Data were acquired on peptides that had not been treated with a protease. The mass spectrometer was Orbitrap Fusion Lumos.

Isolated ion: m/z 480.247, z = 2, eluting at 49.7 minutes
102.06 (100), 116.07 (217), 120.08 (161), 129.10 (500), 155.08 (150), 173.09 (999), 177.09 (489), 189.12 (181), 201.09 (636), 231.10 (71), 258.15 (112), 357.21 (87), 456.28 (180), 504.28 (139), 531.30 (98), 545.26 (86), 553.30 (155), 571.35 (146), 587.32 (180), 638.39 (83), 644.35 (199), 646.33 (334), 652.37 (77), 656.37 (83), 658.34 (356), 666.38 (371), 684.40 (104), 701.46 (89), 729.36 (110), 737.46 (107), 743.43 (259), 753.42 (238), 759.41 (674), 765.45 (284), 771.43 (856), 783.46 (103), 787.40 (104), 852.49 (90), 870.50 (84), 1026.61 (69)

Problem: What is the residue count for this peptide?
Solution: It contains 9 residues.

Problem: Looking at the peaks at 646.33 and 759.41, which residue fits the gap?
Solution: That is a gap of 113.08, so it matches leucine or isoleucine (L/I) (residue mass 113.08).

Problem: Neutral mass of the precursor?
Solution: 958.479 Da. Working: subtract the proton mass 1.00728 from the m/z, then multiply by 2.

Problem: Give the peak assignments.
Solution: 102.06 (imm. E), 116.07 (y1+), 155.08 (y2-H2O+), 173.09 (y2+), 201.09 (b2+), 357.21 (internal-LDK), 456.28 (internal-LDKV), 531.30 (y5+), 646.33 (y6+), 656.37 (b6+), 759.41 (y7+), 787.40 (b7+)

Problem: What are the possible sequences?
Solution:
1. AELDKVMGP [0.99]

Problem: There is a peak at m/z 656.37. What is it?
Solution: Identity of m/z 656.37: b6+ - the first 6 residues (AELDKV), charge 1+.

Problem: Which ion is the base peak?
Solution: That peak, m/z 173.09, is y2+: the last 2 residues (GP), charge 1+.